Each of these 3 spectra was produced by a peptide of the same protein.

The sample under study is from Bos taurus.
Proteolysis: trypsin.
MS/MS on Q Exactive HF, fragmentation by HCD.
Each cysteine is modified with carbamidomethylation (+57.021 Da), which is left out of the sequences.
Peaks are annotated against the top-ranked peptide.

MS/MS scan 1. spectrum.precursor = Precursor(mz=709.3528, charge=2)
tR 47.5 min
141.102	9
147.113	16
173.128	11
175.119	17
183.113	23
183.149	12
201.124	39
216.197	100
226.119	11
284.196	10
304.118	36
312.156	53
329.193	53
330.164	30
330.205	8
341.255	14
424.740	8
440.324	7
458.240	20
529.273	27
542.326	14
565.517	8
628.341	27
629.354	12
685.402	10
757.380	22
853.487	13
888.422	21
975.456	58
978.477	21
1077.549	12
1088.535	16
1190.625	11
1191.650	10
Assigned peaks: a2+ (173.13) | y1+ (175.12) | b2-H2O+ (183.11) | b2+ (201.12) | b3-H2O+ (312.16) | y3+ (329.19) | b3+ (330.16) | y4+ (458.24) | y5+ (529.27) | y6+ (628.34) | y7+ (757.38) | y8+ (888.42) | y9+ (975.46) | y10+ (1088.54)
First choice: ISEISMEVAEPGR
Probability correct: 99%
Lower-ranked matches: none in contention

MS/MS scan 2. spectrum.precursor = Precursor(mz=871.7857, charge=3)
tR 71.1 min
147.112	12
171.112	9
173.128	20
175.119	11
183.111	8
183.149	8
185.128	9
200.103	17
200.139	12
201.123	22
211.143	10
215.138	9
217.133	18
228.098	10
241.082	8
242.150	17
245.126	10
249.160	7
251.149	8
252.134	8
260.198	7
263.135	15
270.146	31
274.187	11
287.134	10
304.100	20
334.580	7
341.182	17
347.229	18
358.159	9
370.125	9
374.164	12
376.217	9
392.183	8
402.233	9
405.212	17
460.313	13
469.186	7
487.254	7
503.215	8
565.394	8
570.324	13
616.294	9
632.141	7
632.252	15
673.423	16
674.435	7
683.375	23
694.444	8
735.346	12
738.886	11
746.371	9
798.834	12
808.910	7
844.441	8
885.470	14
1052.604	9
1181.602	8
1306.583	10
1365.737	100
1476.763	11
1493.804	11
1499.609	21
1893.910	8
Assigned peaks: y1+ (147.11) | a2+ (173.13) | b2-H2O+ (183.11) | int. AQ (200.10) | b2+ (201.12) | int. LQ (242.15) | int. HI (251.15) | y2+ (260.20) | b3-H2O+ (270.15) | int. SAQ (287.13) | b4-H2O+ (341.18) | y3+ (347.23) | int. EEV (358.16) | int. SSAQ (374.16) | int. EVY (392.18) | int. YLQ (405.21) | y4+ (460.31) | b5+ (487.25) | b6+ (616.29) | y6+ (673.42) | y12++ (683.38) | y13-NH3++ (738.89) | y15++ (885.47) | y9+ (1052.60) | y12+ (1365.74) | y13-NH3+ (1476.76) | y13+ (1493.80)
First choice: ISSAQEEVYLQPSEEHINVLSLK
Probability correct: 99%
Lower-ranked matches: none in contention

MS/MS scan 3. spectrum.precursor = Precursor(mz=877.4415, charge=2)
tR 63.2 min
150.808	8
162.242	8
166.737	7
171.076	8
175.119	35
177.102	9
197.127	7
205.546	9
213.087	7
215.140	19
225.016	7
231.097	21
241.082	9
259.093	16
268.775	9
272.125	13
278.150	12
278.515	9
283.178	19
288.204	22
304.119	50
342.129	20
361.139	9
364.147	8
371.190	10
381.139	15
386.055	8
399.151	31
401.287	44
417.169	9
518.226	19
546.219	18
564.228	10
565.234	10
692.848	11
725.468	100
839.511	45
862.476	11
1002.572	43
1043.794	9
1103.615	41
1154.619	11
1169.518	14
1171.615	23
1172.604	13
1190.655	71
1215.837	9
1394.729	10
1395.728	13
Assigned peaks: y1+ (175.12) | a2+ (231.10) | b2-H2O+ (241.08) | b2+ (259.09) | y2+ (288.20) | b3-H2O+ (342.13) | b4-H2O+ (399.15) | y3+ (401.29) | b5-H2O+ (546.22) | b5+ (564.23) | y6+ (725.47) | y7+ (839.51) | y8+ (1002.57) | y9+ (1103.62) | y10+ (1190.66) | y12+ (1394.73) | y12+ isotope (1395.73)
First choice: EETGFSTYNPQVIIR
Probability correct: 99%
Lower-ranked matches: none in contention

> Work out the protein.
Laminin subunit alpha-2 (LAMA2, F1MMT2).